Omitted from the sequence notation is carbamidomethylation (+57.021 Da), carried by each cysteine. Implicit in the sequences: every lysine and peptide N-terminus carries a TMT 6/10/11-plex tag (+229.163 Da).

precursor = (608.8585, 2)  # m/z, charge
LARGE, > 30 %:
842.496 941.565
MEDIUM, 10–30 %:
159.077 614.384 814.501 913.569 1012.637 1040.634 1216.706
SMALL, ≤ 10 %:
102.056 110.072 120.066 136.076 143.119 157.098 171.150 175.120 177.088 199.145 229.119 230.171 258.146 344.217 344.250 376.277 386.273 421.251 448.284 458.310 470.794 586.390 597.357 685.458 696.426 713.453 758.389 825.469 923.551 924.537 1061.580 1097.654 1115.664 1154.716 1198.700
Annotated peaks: [(120.066, "y1 +T"), (177.088, "y2 +G"), (386.273, "b1 +R"), (614.384, "b3 +VE"), (713.453, "b4 +V"), (842.496, "b5 +E"), (941.565, "b6 +V"), (1040.634, "b7 +V"), (1097.654, "b8 +G"), (102.056, "y1-H2O"), (159.077, "y2-H2O"), (258.146, "y3-H2O"), (597.357, "b3-NH3"), (696.426, "b4-NH3"), (825.469, "b5-NH3"), (923.551, "b6-H2O"), (924.537, "b6-NH3"), (586.390, "a3"), (685.458, "a4"), (814.501, "a5"), (913.569, "a6"), (1012.637, "a7"), (1216.706, "precursor"), (157.098, "VG internal"), (171.150, "VV-CO internal"), (199.145, "VV internal"), (229.119, "VE internal"), (230.171, "tag ion")]
Candidate peptides:
  RVEVEVVGT 99%
Precursor mass error: -0.1 ppm; Explained intensity: 91%; Backbone bonds with an ion: 7 of 8; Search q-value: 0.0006; From protein: OmpA family protein (H16_A0788, Q0KDI6); Protein positions: 205-213; Species: Cupriavidus necator; Precursor neutral mass: 1215.702 Da; Specificity: one end was not made by the enzyme; Stretches of unproven order: V2-E3

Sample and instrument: The sample was sourced from Cupriavidus necator H16. Experimental condition: strain: H16; material: cells. Proteins were cut into peptides with trypsin. Measurements were performed with Q Exactive as the instrument. Multiply charged fragments may be listed at their singly charged m/z, since the data were charge-deconvoluted.